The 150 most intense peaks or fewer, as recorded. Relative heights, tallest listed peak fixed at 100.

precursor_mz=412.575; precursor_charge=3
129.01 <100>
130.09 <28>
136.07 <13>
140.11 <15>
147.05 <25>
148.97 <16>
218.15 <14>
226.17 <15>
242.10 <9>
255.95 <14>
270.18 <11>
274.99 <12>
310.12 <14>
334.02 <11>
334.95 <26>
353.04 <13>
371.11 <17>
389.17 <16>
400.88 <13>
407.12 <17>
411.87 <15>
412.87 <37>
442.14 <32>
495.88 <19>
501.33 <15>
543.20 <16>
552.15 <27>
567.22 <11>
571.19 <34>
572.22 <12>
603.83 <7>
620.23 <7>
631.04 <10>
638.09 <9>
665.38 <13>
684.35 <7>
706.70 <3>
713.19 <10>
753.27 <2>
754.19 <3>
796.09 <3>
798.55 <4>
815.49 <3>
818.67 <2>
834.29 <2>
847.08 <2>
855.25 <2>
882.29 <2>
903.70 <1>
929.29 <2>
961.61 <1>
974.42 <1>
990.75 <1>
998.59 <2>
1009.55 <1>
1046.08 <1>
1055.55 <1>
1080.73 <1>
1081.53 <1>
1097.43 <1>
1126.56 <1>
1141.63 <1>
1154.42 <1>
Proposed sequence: RITAELNKYK (very strong, 99%)
Molecular formula: C55H94N16O16
Calculated monoisotopic mass: 1234.7034 Da
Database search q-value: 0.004
Protein's organism: Mus musculus
Interpreted peaks: a1 or y1-18 at 129.01, y1 at 147.05, a2 at 242.10, b2 at 270.18, y2 at 310.12, b3-18 at 353.04, b3 at 371.11, b4 at 442.14, y4 at 552.15, b5 at 571.19, b5 13C at 572.22, y5 at 665.38, b6 at 684.35

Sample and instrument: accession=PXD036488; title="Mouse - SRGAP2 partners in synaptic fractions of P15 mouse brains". Material from Mus musculus was analysed. Conditions of this sample: strain: Swiss; material: brain synaptic membrane fraction; time: postnatal day 15; extract: co-immunoprecipitation, on-bead tryptic digest. The proteins had been digested by trypsin. The measurements used Orbitrap Fusion as the mass spectrometer and HCD for fragmentation. Fragment tolerance: 0.5 m/z.